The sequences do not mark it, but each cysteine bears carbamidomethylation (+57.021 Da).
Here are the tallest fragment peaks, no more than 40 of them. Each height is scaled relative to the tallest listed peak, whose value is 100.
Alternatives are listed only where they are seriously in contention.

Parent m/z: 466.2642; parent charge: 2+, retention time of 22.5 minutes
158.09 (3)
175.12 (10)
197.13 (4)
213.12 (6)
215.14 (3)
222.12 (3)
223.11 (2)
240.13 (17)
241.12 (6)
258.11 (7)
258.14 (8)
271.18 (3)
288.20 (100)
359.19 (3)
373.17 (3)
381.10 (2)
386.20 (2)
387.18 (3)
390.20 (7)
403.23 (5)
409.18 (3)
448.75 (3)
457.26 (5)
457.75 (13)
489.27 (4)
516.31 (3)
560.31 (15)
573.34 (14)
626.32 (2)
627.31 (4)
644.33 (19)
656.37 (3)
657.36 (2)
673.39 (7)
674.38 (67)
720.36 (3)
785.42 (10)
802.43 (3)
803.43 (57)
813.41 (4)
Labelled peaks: {"175.12": "y_1+ +R", "288.20": "y_2+ +L", "403.23": "y_3+ +D", "516.31": "y_4+ +I", "573.34": "y_5+ +G", "674.38": "y_6+ +T", "803.43": "y_7+ +E", "258.14": "b_2+ +KE", "359.19": "b_3+ +T", "644.33": "b_6+ +GID", "158.09": "y_1-NH3+", "271.18": "y_2-NH3+", "386.20": "y_3-NH3+", "656.37": "y_6-H2O+", "785.42": "y_7-H2O+", "240.13": "b_2-H2O+", "241.12": "b_2-NH3+", "626.32": "b_6-H2O+", "457.26": "parent-H2O++", "457.75": "parent-NH3++"}
Possible sequences:
* KETGIDLR, 99%
PTMs: none
Monoisotopic mass: 930.5134 Da
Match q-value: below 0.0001
From protein: Chaperone protein DnaK (dnaK, O67118)
Position in protein: 245-252
Precursor neutral mass: 930.514 Da
Residues whose order the peaks leave open: none
Another precursor seems to contribute: GAEIAVNEK (2+), giving b_3+ 258.11, y_3+ 390.20, y_4+ 489.27, y_5+ 560.31, y_6+ 673.39, y_7+ 802.43

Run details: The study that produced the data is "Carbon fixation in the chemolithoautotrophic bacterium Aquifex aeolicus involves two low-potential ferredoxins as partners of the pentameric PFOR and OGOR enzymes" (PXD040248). The specimen is from Aquifex aeolicus. Recorded for this sample: strain: VF5; material: cells; medium: SME mineral medium with thiosulfate under H2/CO2; time: late exponential phase; extract: total protein extract (5% SDS), S-Trap digestion. Proteolysis: trypsin. Instrument: Q Exactive, HCD.